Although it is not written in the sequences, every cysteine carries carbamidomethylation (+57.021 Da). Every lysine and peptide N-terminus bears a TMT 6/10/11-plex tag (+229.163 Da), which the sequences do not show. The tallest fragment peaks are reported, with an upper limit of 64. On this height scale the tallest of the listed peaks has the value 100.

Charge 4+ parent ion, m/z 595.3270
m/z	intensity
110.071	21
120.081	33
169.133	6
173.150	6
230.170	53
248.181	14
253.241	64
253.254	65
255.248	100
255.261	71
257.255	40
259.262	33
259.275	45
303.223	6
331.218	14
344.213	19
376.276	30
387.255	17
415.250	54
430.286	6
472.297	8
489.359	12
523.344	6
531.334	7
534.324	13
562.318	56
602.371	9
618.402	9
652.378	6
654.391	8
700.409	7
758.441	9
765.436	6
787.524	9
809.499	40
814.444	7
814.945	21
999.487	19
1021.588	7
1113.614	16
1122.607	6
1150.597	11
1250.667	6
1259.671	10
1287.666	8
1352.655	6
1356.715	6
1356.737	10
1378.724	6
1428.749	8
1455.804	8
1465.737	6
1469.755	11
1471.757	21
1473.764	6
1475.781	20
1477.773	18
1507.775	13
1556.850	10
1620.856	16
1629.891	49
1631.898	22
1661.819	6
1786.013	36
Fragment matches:
ion	m/z
imm. H	110.07
imm. F	120.08
whole tag	230.17
b1	344.21
y1	376.28
a2	387.26
b2	415.25
y2	489.36
a3	534.32
b3	562.32
y3	618.40
b5	758.44
a8	1122.61
b8	1150.60
a9	1259.67
b9	1287.67
y9	1356.74
y10	1507.78
y11	1620.86
b12	1661.82
Possible identities:
1. NAFPVIEQHPYNVEIK with a sodium ion in place of a proton (+21.982 Da) (unlocalised)	strong
Protein match: Vitellogenin (MGAL_10B083961, A0A8B6F3S5)
Taxon: Mytilus galloprovincialis
Precursor neutral mass: 2377.279 Da

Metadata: In terms of species, the sample is from Mytilus galloprovincialis. Recorded for this sample: material: oocytes; multiplexed conditions: seawater control, DMSO 1.5 M, ethylene glycol 1.5 M, each cryoprotectant with flash freezing or monitored slow freezing; fraction: 5. Digestion enzyme: trypsin. The spectra were recorded on LTQ Orbitrap Elite.